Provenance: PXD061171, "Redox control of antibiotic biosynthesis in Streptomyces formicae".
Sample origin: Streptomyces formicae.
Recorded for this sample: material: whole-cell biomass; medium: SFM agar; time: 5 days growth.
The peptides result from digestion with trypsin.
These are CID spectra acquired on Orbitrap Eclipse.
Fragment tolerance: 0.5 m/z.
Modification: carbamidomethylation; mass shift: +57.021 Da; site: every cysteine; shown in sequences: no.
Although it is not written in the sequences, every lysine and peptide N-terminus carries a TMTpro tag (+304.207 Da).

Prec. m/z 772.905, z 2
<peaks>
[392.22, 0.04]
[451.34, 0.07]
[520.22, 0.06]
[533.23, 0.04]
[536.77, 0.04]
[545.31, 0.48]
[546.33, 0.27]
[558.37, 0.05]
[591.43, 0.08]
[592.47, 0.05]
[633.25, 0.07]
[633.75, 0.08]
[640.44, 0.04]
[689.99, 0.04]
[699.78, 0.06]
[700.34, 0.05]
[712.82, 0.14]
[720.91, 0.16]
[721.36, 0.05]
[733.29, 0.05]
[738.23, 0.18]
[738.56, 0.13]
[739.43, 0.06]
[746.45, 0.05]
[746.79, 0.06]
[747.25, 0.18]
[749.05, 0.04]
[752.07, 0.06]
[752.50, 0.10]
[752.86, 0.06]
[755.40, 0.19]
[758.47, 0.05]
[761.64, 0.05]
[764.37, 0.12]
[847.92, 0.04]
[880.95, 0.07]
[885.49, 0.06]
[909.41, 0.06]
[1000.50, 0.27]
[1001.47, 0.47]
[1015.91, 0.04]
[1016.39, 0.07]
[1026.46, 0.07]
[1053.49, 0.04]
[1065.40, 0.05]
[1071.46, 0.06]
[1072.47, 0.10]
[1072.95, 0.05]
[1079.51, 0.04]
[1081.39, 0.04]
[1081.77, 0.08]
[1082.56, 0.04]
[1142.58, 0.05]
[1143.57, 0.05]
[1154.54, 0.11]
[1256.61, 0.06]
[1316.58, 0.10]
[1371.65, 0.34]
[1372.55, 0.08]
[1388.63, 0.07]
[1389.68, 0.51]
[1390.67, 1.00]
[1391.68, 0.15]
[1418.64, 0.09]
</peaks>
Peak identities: 392.22 is b1 | 520.22 is b3 | 545.31 is y5 | 591.43 is b4 | 738.23 is b5 | 885.49 is b6 | 1000.50 is b7 | 1053.49 is b8-18 | 1071.46 is b8 | 1079.51 is y10-17 | 1142.58 is b9
First choice: SGAAFFDAALDR
How sure: probable, 90%
Elemental formula: C63[13C]7H106N16[15N]2O21; Intensity explained: 18%; Bonds covered: 8 of 11; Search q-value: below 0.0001; Source protein: O-methyltransferase (KY5_6675, A0A291QJR9); Residues: 152-163; Taxon: Streptomyces formicae; Neutral mass: 1543.795 Da